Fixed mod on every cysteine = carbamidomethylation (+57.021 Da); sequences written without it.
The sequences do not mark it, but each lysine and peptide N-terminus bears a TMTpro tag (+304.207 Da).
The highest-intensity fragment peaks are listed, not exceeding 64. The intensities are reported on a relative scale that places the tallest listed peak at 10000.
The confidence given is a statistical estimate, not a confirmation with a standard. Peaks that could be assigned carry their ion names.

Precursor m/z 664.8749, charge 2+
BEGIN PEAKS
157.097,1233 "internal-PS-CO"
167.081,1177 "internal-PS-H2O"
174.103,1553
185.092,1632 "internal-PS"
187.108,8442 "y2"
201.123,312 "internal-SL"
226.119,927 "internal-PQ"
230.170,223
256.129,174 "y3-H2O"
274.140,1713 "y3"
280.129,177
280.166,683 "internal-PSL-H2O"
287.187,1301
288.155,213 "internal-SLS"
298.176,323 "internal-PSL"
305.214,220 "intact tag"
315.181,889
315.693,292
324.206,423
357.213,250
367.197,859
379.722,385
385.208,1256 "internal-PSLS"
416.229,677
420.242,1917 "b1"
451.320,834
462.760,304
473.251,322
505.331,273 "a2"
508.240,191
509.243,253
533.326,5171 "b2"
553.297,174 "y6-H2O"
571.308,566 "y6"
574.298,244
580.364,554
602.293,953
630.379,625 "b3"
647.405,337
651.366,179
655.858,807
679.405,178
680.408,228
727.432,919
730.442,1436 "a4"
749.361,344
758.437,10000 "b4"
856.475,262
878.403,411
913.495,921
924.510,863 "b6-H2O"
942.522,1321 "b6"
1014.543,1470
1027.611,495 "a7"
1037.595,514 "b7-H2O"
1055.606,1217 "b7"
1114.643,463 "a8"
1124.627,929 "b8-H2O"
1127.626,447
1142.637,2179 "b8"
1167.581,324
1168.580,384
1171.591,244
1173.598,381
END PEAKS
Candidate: DLPQPSLSPA
Match confidence: confident
Also possible: -
Mods: only the fixed ones
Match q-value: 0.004
Protein: Oxysterol-binding protein-related protein 8 (Osbpl8, B9EJ86)
Position in protein: 58-67
Observed mass: 1327.735 Da
Specificity: one end was not made by the enzyme
Residues whose order the peaks leave open: P5-S6, P9-A10

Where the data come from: The sample material stems from Mus musculus. Experimental condition: extract: streptavidin-enriched biotinylated proteins; fraction: fraction 4. The protease here was trypsin. Frag. method: HCD.